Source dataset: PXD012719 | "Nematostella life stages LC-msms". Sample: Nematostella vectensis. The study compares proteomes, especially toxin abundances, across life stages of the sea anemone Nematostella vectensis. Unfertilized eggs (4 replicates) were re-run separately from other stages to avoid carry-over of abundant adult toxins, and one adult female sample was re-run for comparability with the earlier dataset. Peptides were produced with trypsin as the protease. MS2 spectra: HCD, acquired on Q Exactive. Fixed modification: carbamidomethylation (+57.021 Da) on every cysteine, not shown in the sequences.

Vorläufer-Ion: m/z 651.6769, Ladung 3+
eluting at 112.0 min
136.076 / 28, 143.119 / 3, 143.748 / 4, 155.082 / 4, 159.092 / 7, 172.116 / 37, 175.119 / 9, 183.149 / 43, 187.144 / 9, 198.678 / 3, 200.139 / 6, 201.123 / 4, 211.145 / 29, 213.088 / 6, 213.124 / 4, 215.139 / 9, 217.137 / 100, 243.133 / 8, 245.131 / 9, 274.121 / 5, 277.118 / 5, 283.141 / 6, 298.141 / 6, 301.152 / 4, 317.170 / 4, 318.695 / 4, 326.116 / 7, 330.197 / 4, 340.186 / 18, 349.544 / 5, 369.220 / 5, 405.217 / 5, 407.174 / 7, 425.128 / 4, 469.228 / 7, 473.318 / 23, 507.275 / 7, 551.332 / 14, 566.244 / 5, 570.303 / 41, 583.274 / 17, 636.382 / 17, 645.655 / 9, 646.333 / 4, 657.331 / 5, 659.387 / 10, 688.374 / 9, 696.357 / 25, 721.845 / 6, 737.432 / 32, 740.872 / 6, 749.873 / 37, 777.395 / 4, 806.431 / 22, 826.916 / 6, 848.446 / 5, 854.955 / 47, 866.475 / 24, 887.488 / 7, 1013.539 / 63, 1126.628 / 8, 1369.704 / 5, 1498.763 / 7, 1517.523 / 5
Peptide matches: {"MLPLEENIFETYGIKR": "confident"}
Modified residues: none
Formula: C89H141N21O26S
Theoretical neutral mass: 1952.0077 Da
Precursor error: +0.6 ppm
Intensity explained: 74%
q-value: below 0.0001
Order taken from the database: M1-L2, E6-N7, G13-K15
Fragment annotation: 136.076 (Y immonium), 175.119 (y1), 183.149 (internal-LP-CO), 200.139 (y3-NH3 2+), 211.145 (internal-LP), 215.139 (internal-LE-CO), 217.137 (a2), 243.133 (internal-LE), 245.131 (b2), 277.118 (internal-FE), 318.695 (y5 2+), 340.186 (internal-PLE), 369.220 (y6 2+), 469.228 (internal-PLEE), 473.318 (y4), 507.275 (y8 2+), 570.303 (y14 3+), 583.274 (internal-PLEEN), 636.382 (y5), 696.357 (internal-PLEENI), 737.432 (y6), 740.872 (y12-H2O 2+), 749.873 (y12 2+), 806.431 (y13 2+), 854.955 (y14 2+), 866.475 (y7), 1013.539 (y8), 1126.628 (y9), 1369.704 (y11), 1498.763 (y12)